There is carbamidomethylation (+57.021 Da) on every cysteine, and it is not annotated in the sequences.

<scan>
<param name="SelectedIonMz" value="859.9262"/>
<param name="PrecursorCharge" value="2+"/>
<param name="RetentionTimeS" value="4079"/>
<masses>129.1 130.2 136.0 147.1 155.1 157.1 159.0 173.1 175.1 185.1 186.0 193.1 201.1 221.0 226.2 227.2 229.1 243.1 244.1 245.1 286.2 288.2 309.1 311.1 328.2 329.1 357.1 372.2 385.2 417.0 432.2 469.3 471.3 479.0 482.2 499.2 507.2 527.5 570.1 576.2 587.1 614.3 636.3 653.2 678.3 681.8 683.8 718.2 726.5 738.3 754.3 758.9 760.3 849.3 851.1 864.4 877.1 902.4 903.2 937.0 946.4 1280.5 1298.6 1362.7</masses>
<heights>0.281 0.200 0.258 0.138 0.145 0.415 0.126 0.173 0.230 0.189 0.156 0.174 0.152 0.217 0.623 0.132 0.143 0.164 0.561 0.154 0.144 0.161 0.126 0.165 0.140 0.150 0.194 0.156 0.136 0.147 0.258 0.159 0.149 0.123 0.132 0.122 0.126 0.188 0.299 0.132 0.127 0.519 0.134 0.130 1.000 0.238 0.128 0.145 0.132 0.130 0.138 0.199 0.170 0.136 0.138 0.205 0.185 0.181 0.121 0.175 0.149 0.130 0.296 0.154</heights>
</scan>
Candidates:
* GVSLPGMNVSVPAM(ox)SEK - 90%
Modified residues: oxidation on M14
Intensity explained: 38%
Measured neutral mass: 1717.838 Da
Residues the ladder does not order: G1-V2, P5-N8, S10-V11, P12-E16
Peaks accounted for: y1 = 147.1, y6 = 678.3, y8 = 864.4, y9 2+ = 482.2, y13 = 1362.7, y13 2+ = 681.8, b2 = 157.1, b3 = 244.1, b4 = 357.1, y7-NH3 = 760.3, b3-H2O = 226.2, a7 = 614.3, a2 or y1-H2O = 129.1, b8-H2O or y14 2+ = 738.3, precursor-H2O 2+ = 851.1

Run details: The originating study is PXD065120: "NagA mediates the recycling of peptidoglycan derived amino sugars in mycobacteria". The material is from Mycolicibacterium smegmatis. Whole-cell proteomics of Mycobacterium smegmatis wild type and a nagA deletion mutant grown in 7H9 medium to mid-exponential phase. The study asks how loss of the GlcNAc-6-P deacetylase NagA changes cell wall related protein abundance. Sample conditions: material: whole cells; medium: Middlebrook 7H9; time: mid-exponential phase (OD600 0.8); genotype: nagA deletion mutant. The sample was digested using trypsin. Acquisition was done on Orbitrap Fusion. MS2 resolution: low (0.5 m/z tolerance).